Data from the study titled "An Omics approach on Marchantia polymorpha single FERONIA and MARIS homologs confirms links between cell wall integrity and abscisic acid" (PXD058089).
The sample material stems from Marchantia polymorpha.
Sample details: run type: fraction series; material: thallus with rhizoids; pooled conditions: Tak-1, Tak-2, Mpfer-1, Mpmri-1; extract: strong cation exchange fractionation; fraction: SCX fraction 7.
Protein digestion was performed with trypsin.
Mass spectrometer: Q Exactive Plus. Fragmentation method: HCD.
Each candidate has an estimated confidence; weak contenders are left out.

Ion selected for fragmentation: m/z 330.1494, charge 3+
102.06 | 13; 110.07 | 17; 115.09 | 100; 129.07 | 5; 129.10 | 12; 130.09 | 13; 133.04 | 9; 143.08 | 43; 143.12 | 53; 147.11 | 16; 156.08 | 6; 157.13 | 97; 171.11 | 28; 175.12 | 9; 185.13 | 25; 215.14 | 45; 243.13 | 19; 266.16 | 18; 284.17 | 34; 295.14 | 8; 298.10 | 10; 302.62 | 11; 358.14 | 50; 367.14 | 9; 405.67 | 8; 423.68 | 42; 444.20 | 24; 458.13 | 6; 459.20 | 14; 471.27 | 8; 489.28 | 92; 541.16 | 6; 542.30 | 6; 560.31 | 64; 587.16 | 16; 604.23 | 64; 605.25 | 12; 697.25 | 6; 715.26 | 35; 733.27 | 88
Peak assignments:
immonium E 102.06
immonium H 110.07
a2 115.09
y1-18 129.10
y1-17 130.09
immonium C(cam) 133.04
b2 143.08
y1 147.11
int(AL-28) 157.13
int(AL) 185.13
int(LE-28) 215.14
int(LE) 243.13
y2-18 266.16
y2 284.17
int(C[Carbamidomethyl]H) 298.10
y4^2 302.62
y5-18^2 358.14
y5^2 367.14
y6^2 423.68
y3 444.20
int(C[Carbamidomethyl]C[Carbamidomethyl]H) 458.13
y7^2 459.20
y4 604.23
y5-18 715.26
y5 733.27
Candidates:
1. AALEC[Carbamidomethyl]C[Carbamidomethyl]HK (0.99)
PTMs: carbamidomethylation on C5 and carbamidomethylation on C6 | Chemical formula: C39H65N13O13S2 | Theoretical neutral mass: 987.4266 Da | Bonds covered: 7 of 7 | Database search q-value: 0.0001 | Observed mass: 987.426 Da